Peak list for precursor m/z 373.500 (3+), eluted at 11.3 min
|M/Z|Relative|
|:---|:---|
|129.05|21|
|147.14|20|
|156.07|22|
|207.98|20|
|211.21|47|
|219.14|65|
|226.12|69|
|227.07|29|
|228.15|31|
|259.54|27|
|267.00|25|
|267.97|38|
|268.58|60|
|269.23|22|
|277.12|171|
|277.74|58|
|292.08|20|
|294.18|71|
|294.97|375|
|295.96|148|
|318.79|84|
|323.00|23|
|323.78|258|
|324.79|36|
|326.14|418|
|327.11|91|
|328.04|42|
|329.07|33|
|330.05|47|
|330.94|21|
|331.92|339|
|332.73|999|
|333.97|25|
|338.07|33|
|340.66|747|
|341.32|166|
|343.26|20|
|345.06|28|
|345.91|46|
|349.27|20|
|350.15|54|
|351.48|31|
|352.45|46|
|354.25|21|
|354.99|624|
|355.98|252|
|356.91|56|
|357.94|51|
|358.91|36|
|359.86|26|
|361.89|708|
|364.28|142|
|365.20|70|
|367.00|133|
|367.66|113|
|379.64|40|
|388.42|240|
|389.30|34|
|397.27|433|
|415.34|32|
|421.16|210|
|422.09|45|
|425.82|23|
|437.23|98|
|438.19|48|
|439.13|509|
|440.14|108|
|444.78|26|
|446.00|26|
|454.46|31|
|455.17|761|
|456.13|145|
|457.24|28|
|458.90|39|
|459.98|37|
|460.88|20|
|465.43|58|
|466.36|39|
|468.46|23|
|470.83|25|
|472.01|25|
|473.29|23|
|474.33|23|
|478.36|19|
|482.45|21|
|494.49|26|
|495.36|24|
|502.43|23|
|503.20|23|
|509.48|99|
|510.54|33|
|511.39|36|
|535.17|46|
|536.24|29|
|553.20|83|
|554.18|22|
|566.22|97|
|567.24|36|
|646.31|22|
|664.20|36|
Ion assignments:
| m/z | ion |
|---|---|
| 156.07 | y1 |
| 267.00 | b2 |
| 323.78 | b6-H2O++ |
| 326.14 | y3 |
| 332.73 | b6++ |
| 340.66 | y6++ |
| 367.66 | p-H2O+++ |
| 397.27 | b7++ |
| 421.16 | b4-H2O |
| 422.09 | b4-H2O iso1 |
| 437.23 | y4-H2O |
| 439.13 | b4 |
| 440.14 | b4 iso1 |
| 455.17 | y4 |
| 456.13 | y4 iso1 |
| 566.22 | y5-NH3 |
| 567.24 | y5-NH3 iso1 |
| 664.20 | b6 |
Candidate peptides:
  EHGDPQEGLH - very strong, 99%
Elemental formula: C46H67N15O18; Monoisotopic mass: 1117.4789 Da; Matched intensity: 46%; Bond coverage: 5 of 9; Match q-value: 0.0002; Observed mass: 1117.478 Da; Order not fixed by the main ion series: E1-H2, G3-D4, P5-Q6, G8-L9

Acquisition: Sample details: run type: standard; material: synthetic tryptic peptide pool. Acquisition details: instrument Orbitrap Fusion ETD, fragmentation CID. MS2 resolution: low (0.5 m/z tolerance). Source: synthetic peptides.